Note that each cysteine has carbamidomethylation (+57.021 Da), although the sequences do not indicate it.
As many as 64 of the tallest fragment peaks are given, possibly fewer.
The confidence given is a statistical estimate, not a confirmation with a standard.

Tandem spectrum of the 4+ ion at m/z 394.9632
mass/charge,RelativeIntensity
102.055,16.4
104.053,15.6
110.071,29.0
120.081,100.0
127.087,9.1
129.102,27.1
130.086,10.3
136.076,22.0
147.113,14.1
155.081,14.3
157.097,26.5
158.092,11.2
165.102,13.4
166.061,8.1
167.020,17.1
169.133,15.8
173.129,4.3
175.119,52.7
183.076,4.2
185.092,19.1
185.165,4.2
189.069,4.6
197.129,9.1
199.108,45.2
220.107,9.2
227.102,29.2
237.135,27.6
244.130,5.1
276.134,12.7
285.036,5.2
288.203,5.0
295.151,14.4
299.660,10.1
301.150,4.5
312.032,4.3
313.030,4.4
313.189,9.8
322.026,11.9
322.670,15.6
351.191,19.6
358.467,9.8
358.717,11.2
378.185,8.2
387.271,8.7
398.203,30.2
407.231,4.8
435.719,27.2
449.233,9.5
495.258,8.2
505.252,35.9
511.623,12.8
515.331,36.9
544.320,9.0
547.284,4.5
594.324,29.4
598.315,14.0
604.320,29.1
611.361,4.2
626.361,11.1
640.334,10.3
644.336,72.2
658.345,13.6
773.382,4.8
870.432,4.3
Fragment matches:
y(1): 175.119
y(4): 547.284
y(5): 644.336
y(5)++: 322.670
y(6): 773.382
y(7): 870.432
y(7)++: 435.719
b(2): 244.130
b(4): 398.203
b(5): 495.258
b(6): 594.324
y(1)-NH3: 158.092
y(6)-H2O++: 378.185
b(2)-NH3: 227.102
a(3): 313.189
imm. E: 102.055
Top candidate: KDPGPVIPEPEKDR
ID confidence: almost certain, 99%
PTMs: none | Chemical formula: C69H113N19O23 | Mass error: -1.3 ppm | Explained intensity: 30% | Protein match: Microtubule-associated protein 6 (Map6, Q7TSJ2) | Protein positions: 717-730 | Protein's organism: Mus musculus | Measured neutral mass: 1575.824 Da | Order not fixed by the main ion series: K1-D2, P3-G4, E11-D13

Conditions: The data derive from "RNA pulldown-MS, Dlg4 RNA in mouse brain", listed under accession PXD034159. The sample originates from Mus musculus. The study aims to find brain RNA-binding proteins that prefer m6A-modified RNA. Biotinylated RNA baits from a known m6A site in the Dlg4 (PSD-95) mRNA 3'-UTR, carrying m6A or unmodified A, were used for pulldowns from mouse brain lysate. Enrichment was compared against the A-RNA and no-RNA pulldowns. The digest was prepared with trypsin. MS/MS acquired on Q Exactive HF.